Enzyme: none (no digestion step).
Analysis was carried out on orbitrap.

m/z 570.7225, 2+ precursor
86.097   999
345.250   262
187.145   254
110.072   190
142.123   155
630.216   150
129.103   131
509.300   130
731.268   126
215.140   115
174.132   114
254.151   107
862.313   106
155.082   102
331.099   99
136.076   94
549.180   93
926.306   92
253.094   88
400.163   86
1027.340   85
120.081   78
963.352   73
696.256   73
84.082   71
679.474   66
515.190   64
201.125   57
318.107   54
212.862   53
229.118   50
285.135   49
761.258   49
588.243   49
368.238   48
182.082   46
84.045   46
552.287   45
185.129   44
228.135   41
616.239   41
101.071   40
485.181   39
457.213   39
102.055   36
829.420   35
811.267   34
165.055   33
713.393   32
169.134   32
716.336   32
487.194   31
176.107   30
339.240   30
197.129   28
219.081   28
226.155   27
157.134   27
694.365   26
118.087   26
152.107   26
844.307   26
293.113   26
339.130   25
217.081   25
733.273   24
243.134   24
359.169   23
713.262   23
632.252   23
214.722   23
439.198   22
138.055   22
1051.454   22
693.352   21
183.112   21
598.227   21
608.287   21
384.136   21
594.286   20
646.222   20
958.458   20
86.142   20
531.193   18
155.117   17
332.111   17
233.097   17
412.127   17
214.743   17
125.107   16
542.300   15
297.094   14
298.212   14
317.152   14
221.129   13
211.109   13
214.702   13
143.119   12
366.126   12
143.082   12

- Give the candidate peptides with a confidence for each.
  - ITDDFHDM(ox)M (85%)
- ITDDFHDMM(ox) (15%)
The site of the modification is ambiguous.

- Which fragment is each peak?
  Imm-L/I 86.10 | Imm-H 110.07 | Imm-F 120.08 | a2 187.15 | b2-H2O 197.13 | b2 215.14 | y2-CH4SO 233.10 | y2 297.09 | int. TDD 332.11 | int. DFH 400.16 | y3 412.13 | y4-CH4SO 485.18 | b8-H2O(2+) 487.19 | int. DDFH 515.19 | y4 549.18 | y5-CH4SO 632.25 | y5 696.26 | y6 811.27 | y7 926.31 | y8-CH4SO 963.35 | y8 1027.34